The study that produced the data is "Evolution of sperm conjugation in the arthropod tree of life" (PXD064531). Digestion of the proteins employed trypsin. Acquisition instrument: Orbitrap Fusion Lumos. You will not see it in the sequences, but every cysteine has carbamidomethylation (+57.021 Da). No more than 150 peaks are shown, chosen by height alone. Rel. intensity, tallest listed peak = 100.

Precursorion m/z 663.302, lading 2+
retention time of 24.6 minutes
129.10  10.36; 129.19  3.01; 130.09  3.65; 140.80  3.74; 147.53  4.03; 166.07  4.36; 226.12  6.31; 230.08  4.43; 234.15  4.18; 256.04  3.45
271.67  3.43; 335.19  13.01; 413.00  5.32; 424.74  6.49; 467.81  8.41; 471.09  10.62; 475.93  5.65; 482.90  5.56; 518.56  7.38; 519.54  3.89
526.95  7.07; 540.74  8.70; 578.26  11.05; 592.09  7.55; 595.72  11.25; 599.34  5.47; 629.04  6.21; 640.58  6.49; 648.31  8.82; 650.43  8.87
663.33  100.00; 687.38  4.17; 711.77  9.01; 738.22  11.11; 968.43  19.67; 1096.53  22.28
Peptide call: NDKDENFQTSK
Match confidence: 90%
Other contenders: none
Modifications: none | Molecular formula: C54H84N16O23 | Explained intensity: 18% | Bond coverage: 4 of 10 | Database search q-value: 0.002 | Source protein: Nitrilase and fragile histidine triad fusion protein NitFhit (g.22834, A0A1B6F7C5) | Residues: 51-61 | Measured neutral mass: 1324.589 Da | Residues the ladder does not order: N1-D2, D4-Q8, S10-K11
Peak annotations: 1096.53 y9, 968.43 y8, 335.19 y3, 230.08 b2, 234.15 y2, 130.09 y1-NH3